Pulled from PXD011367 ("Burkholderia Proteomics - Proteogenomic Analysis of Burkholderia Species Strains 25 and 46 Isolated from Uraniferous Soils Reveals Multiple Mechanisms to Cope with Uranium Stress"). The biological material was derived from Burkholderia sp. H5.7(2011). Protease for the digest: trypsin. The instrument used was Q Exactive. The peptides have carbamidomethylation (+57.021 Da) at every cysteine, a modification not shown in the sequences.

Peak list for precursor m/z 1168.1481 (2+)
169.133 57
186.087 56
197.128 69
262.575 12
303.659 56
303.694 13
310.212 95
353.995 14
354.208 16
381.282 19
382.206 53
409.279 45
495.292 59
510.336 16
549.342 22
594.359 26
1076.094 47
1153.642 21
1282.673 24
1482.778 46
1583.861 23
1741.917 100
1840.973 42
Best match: GQPVLVGTTSIENSELLSHLLK - fairly confident, 90%
Chemical formula: C103H175N27O34; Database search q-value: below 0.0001; Precursor neutral mass: 2334.282 Da
Peaks accounted for: [(169.133, "int. PV-28"), (186.087, "b2"), (197.128, "int. PV"), (310.212, "int. PVL"), (382.206, "b4"), (409.279, "int. PVLV"), (495.292, "b5"), (510.336, "y4"), (594.359, "b6"), (1153.642, "y10"), (1282.673, "y11"), (1482.778, "y13"), (1583.861, "y14"), (1741.917, "y16"), (1840.973, "y17")]